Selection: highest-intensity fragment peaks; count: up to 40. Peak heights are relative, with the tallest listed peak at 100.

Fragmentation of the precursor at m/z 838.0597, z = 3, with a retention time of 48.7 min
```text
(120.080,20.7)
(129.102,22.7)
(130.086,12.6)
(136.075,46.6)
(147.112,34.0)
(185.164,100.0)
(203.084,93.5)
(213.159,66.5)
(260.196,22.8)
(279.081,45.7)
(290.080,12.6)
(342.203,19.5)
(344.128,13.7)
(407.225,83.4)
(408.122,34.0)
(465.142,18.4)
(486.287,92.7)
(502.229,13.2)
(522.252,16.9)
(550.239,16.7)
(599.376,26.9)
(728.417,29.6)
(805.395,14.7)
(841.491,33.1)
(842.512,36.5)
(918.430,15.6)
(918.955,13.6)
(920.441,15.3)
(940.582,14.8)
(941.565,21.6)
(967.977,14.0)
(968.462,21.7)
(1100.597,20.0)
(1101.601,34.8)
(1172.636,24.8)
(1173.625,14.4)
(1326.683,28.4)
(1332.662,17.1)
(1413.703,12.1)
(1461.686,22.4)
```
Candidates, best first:
  MM[Oxidation]EGIVATSYSPGDKFFIDPYK [50%]
  M[Oxidation]MEGIVATSYSPGDKFFIDPYK [35%]
What each peak is, assuming the first:
m/z 407.225: y3
m/z 136.075: Y immonium
m/z 279.081: b2
m/z 147.112: y1
m/z 408.122: b3
m/z 1326.683: y11
m/z 129.102: y1-H2O
m/z 120.080: F immonium
m/z 465.142: b4
m/z 522.252: y4
m/z 918.430: y16(2+)
m/z 967.977: y17(2+)
m/z 130.086: y1-NH3
m/z 1413.703: y12
Further peaks fit a co-eluting peptide: IVEC[Carbamidomethyl]AC[Carbamidomethyl]VIELPELK, charge 2, m/z 836.94; its peaks: b2 213.159, y2 260.196, y4 486.287, b4 502.229, y5 599.376, y6 728.417, y7 841.491, y9 1100.597

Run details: Sample source (organism): Arabidopsis thaliana. Sample details: strain: Col-0; material: seedling nuclei; time: 15-day-old seedlings; medium: MS medium with 1% sucrose; extract: nuclear protein extract. Proteolysis: trypsin. Instrument for these spectra: Q Exactive Plus.